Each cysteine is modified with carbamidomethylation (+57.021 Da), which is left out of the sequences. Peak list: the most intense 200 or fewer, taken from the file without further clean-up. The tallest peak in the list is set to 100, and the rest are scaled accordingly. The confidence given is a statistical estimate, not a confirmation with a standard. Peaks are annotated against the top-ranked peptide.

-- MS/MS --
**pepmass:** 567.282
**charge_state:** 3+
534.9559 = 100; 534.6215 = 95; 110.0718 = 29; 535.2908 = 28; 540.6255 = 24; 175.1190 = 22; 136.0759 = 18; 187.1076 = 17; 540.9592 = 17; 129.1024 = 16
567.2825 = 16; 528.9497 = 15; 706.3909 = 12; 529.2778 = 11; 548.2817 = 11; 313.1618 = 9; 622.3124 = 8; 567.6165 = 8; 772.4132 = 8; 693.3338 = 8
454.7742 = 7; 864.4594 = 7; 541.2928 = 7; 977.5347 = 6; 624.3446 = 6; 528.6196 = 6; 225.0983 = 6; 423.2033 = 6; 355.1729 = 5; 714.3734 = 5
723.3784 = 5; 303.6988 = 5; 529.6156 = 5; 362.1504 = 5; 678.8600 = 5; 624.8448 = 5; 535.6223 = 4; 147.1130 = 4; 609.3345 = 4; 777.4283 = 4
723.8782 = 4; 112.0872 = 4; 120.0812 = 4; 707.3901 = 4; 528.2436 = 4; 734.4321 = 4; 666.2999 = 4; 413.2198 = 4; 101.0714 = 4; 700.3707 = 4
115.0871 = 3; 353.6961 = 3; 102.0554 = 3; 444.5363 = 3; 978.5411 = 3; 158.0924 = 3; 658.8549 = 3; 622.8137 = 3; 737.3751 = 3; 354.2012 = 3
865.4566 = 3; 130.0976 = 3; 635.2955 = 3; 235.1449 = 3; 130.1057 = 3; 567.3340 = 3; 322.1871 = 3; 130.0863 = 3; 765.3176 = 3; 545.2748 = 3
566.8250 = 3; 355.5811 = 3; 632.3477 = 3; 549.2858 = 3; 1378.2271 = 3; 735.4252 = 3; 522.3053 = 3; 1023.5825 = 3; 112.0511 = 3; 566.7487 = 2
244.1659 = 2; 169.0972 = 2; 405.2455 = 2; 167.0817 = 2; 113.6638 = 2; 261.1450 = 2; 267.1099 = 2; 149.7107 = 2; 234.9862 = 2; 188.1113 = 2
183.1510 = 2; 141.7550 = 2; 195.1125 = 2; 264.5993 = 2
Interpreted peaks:
immonium E 102.06
immonium R-NH3 112.09
immonium Y 136.08
y1-NH3 158.09
int. AP 169.10
y1 175.12
b5-H3PO4²⁺ 313.16
y6²⁺ 353.70
y6²⁺ isotope 354.20
b3-H3PO4 355.17
b5²⁺ 362.15
b7-H3PO4²⁺ 413.22
y4 522.31
parent-H3PO4³⁺ 534.62
parent-H3PO4³⁺ isotope 534.96
parent-H3PO4³⁺ 2nd isotope 535.29
parent-H3PO4³⁺ 3rd isotope 535.62
parent³⁺ 567.28
parent³⁺ isotope 567.62
y5 609.33
b11-H3PO4²⁺ 622.31
b11-H3PO4²⁺ isotope 622.81
y11²⁺ 624.34
y11²⁺ isotope 624.84
y12-H3PO4²⁺ 658.85
b12-H3PO4²⁺ 678.86
y6 706.39
y6 isotope 707.39
b13-H3PO4²⁺ 714.37
y13-H3PO4²⁺ 723.38
y13-H3PO4²⁺ isotope 723.88
y7 777.43
y8 864.46
y8 isotope 865.46
y9 977.53
y9 isotope 978.54
Suggested sequence: RES[Phospho]NRLSAPSYLAR (confidence 0.99)
Calculated monoisotopic mass: 1698.8203 Da | Cleavages seen: 8 of 13 | Protein: Protein salvador homolog 1 (SAV1, Q9H4B6) | Neutral mass: 1698.824 Da

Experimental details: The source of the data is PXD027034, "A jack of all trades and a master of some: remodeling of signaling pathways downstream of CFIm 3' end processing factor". Sample organism: Homo sapiens. The sample: material: cultured cells (cell line). MS instrument: Q Exactive HF.